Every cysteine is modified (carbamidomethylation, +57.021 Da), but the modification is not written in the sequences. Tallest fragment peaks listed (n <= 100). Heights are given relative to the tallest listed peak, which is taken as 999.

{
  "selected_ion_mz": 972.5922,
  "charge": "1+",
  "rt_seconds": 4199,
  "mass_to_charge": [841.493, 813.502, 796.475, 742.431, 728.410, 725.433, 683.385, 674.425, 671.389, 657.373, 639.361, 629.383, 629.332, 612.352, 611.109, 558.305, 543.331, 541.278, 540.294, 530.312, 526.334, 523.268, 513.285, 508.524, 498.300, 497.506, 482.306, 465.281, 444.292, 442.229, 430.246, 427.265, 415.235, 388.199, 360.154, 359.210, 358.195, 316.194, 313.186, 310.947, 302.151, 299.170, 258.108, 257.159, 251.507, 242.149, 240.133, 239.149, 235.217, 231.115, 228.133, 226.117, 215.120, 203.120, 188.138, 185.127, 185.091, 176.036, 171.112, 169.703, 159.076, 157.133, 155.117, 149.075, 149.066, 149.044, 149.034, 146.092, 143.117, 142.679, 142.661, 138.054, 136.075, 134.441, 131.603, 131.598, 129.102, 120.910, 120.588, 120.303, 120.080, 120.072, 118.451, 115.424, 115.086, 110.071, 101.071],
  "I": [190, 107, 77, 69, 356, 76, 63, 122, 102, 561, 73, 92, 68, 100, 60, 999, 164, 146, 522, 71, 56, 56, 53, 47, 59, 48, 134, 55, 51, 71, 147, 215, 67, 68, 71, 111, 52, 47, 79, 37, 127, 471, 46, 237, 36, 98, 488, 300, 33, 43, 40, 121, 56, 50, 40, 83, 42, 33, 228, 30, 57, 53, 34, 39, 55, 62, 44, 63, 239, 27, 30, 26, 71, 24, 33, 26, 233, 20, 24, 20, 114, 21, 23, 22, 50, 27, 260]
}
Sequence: GLQKMVALL
P(correct): 0.99
Formula: C44H81N11O11S; Theoretical neutral mass: 971.5838 Da; Matched intensity: 57%; Backbone bonds with an ion: 7 of 8; Protein: Catenin beta-1 (CTNNB1, P35222); Position in protein: 278-286; Observed mass: 971.585 Da
Peak labels: [(674.425, "y6"), (171.112, "b2"), (299.170, "b3"), (427.265, "b4"), (558.305, "b5"), (657.373, "b6"), (728.410, "b7"), (841.493, "b8"), (540.294, "b5-H2O"), (541.278, "b5-NH3"), (639.361, "b6-H2O"), (143.117, "a2"), (530.312, "a5"), (813.502, "a8"), (157.133, "AL-CO internal"), (185.127, "AL internal"), (203.120, "MV-CO internal"), (231.115, "MV internal"), (242.149, "LQ internal"), (257.159, "QK internal"), (302.151, "MVA internal"), (359.210, "KMV internal"), (388.199, "QKM internal"), (415.235, "MVAL internal"), (430.246, "KMVA internal"), (101.071, "imm. Q")]

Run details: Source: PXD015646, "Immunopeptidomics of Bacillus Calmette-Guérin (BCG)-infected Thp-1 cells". Conditions of this sample: organism: Homo sapiens infected with Mycobacterium bovis BCG; strain: THP-1; material: macrophage-like cells (PMA-differentiated); treatment: infection with BCG-GFP; extract: HLA class I-bound peptides (W6/32 immunoprecipitation); fraction: pooled odd HPLC fractions. The peptides were not produced by a protease digestion step. Spectra from Orbitrap Fusion Lumos.